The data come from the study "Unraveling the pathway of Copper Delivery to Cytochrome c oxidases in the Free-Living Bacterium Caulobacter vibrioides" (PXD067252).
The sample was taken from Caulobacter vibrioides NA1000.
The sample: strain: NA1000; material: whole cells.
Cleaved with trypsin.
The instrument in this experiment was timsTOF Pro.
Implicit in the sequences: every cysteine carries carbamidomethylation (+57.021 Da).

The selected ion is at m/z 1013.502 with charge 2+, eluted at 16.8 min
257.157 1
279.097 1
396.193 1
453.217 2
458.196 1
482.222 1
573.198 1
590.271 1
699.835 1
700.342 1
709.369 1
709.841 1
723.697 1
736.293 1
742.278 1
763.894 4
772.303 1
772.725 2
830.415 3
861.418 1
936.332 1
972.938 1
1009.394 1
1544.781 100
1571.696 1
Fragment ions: 861.418 y8 | 1544.781 y14 | 482.222 b5 | 763.894 y14-H2O^2+
Best candidate: EASPPPPVSRFGRTDAEGR
Estimated probability: 45%
Other possibilities: something unlisted (55%)
Observed mass: 2024.989 Da